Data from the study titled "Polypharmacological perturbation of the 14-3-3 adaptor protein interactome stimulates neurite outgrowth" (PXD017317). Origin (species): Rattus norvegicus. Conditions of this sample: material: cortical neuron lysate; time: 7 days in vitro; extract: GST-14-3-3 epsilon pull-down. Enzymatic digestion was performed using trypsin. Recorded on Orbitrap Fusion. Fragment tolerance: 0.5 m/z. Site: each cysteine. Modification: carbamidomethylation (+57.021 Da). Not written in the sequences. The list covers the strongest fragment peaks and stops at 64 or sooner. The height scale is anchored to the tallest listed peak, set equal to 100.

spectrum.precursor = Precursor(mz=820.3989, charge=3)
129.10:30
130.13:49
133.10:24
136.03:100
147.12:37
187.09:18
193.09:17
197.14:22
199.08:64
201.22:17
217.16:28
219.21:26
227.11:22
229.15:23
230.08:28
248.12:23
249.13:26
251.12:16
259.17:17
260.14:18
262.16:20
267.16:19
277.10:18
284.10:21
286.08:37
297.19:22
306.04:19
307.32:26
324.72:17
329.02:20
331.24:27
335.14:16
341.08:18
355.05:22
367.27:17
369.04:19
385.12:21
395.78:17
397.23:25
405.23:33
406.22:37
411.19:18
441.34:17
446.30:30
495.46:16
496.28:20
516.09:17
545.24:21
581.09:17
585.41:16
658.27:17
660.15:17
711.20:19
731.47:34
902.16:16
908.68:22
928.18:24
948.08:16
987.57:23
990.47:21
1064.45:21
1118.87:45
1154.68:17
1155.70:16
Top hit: TPVSMAASFEDGLYMQSVVDAIK
Confidence: very strong, 98%
Theoretical neutral mass: 2458.1760 Da; Mass error: -0.5 ppm; Backbone bonds with an ion: 11 of 22; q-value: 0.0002; Organism: Rattus norvegicus
Fragment ions:
129.10 y1-18
130.13 y1-17
136.03 imm. Y
147.12 y1
199.08 b2
260.14 y2
331.24 y3
367.27 b4-18
385.12 b4
446.30 y4
545.24 y5
658.27 b7
731.47 y7
908.68 b17^2
990.47 y9